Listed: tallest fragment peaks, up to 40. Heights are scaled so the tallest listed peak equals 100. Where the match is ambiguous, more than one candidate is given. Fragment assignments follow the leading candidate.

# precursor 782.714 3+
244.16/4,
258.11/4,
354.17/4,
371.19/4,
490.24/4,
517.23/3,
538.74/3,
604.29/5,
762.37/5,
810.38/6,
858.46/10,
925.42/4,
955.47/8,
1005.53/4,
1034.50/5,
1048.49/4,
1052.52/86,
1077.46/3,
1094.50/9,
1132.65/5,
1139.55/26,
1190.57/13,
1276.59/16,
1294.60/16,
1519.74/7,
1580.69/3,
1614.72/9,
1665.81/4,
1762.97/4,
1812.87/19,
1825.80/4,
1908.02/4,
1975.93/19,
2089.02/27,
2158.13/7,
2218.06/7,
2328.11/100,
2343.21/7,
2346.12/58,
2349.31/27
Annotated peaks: 244.16: y2 +PK; 955.47: y8; 1052.52: y9 +P; 1139.55: y10 +S; 1665.81: y14; 1812.87: y15 +F; 1975.93: y16 +Y; 2089.02: y17 +L; 2218.06: y18 +E; 258.11: b2 +QE; 371.19: b3 +L; 1094.50: b8; 604.29: b9 2+ +L; 1294.60: b10 +S; 354.17: b3-NH3; 517.23: b4-NH3; 810.38: b6-H2O; 1077.46: b8-NH3; 538.74: b8-H2O 2+; 1276.59: b10-H2O; 2346.12: precursor
Plausible peptides:
1. QELYFFHELSPGSC[Carbamidomethyl]FFLPK [firm, 99%]
Modified residues: carbamidomethylation on C14; Elemental formula: C113H156N24O29S; Calculated mass: 2345.1191 Da; Explained intensity: 60%; Cleavages seen: 10 of 18; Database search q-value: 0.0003; Protein's organism: Mus musculus

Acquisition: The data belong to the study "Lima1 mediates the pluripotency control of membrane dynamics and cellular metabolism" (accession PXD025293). The sample material stems from Mus musculus. The sample: treatment: proximity-dependent biotinylation of Lima1 interactors; extract: anti-biotin antibody enrichment of biotinylated peptides. Cleaved with trypsin. MS instrument: timsTOF Pro. The peak lists were processed by MaxQuant, which moves fragments of known charge to their 1+ m/z.